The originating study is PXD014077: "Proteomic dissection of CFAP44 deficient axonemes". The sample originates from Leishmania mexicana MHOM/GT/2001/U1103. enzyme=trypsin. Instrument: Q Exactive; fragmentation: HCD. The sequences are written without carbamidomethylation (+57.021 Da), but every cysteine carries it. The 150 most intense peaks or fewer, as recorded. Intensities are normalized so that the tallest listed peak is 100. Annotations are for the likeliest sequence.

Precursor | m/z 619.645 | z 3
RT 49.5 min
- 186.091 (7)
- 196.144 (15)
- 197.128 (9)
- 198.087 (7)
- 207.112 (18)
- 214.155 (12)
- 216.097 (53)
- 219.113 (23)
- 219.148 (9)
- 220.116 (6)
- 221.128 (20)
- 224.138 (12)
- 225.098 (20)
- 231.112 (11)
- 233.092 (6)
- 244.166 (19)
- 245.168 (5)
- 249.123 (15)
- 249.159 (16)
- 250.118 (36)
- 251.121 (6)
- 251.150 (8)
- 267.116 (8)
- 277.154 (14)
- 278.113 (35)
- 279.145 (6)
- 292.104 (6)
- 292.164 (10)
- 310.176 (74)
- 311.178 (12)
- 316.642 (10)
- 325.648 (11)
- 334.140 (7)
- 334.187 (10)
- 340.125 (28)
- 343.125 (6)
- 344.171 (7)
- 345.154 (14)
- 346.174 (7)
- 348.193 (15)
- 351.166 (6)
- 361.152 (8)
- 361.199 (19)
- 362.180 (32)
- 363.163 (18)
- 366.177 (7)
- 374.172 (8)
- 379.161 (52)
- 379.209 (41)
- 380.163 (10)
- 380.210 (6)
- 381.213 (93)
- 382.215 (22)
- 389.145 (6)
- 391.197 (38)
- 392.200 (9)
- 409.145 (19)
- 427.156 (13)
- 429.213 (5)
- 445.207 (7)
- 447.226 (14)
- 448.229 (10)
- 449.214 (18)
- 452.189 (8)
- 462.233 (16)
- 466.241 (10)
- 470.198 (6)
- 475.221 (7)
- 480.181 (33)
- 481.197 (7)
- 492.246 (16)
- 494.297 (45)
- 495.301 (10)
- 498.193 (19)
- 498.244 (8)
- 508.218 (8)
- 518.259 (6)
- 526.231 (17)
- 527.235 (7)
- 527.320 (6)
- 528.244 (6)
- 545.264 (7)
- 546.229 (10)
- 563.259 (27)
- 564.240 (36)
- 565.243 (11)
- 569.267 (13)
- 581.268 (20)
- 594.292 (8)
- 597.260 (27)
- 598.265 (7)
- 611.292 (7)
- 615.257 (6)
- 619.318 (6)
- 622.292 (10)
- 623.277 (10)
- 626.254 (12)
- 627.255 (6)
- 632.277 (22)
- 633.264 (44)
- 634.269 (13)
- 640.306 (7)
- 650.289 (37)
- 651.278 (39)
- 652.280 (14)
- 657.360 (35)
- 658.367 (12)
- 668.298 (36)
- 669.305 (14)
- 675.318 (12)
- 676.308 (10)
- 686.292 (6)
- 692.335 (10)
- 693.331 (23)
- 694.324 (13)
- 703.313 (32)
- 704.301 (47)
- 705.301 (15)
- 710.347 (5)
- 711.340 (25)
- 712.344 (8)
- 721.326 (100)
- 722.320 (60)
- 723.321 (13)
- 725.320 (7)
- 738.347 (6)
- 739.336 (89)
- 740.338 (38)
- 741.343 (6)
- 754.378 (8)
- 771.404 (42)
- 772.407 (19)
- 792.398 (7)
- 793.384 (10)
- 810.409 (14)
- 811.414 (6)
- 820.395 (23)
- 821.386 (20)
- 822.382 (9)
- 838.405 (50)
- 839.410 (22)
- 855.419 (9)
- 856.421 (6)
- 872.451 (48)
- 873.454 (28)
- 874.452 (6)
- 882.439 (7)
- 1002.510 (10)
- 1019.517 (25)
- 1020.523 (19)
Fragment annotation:
* 198.087 = internal-TN-H2O
* 214.155 = a2
* 216.097 = internal-TN
* 221.128 = internal-FT-CO
* 224.138 = b2-H2O
* 225.098 = internal-HS
* 231.112 = internal-FT-H2O
* 249.123 = internal-FT
* 249.159 = internal-YI-CO
* 250.118 = internal-NY-CO
* 251.121 = internal-NY-CO isotope
* 251.150 = internal-IH
* 277.154 = internal-YI
* 278.113 = internal-NY
* 292.164 = y2-H2O
* 310.176 = y2
* 311.178 = y2 isotope
* 325.648 = b6-H2O 2+
* 340.125 = internal-HSD
* 348.193 = internal-VFT
* 361.152 = internal-TNY-H2O
* 361.199 = b3-H2O
* 362.180 = b3-NH3
* 379.161 = internal-TNY
* 379.209 = b3
* 380.163 = internal-TNY isotope
* 380.210 = b3 isotope
* 381.213 = y3
* 382.215 = y3 isotope
* 391.197 = internal-NYI
* 392.200 = internal-NYI isotope
* 427.156 = internal-HSDS
* 449.214 = b4-NH3
* 462.233 = internal-VFTN
* 466.241 = b4
* 492.246 = internal-TNYI
* 494.297 = y4
* 495.301 = y4 isotope
* 526.231 = internal-FTNY
* 527.235 = internal-FTNY isotope
* 563.259 = b5-H2O
* 564.240 = b5-NH3
* 565.243 = b5-NH3 isotope
* 581.268 = b5
* 640.306 = a6
* 650.289 = b6-H2O
* 651.278 = b6-NH3
* 652.280 = b6-NH3 isotope
* 657.360 = y5
* 658.367 = y5 isotope
* 668.298 = b6
* 669.305 = b6 isotope
* 711.340 = a7
* 712.344 = a7 isotope
* 721.326 = b7-H2O
* 739.336 = b7
* 740.338 = b7 isotope
* 741.343 = b7 2nd isotope
* 754.378 = y6-NH3
* 771.404 = y6
* 772.407 = y6 isotope
* 810.409 = a8
* 811.414 = a8 isotope
* 820.395 = b8-H2O
* 821.386 = b8-NH3
* 822.382 = b8-NH3 isotope
* 838.405 = b8
* 839.410 = b8 isotope
* 855.419 = y7-NH3
* 856.421 = y7-NH3 isotope
* 872.451 = y7
* 873.454 = y7 isotope
* 874.452 = y7 2nd isotope
* 1019.517 = y8
* 1020.523 = y8 isotope
Possible identities:
  QIHSDSAVFTNYIAYK	confident, 99%
PTMs: none; Share of listed intensity explained: 66%; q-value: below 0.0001; Neutral mass: 1855.913 Da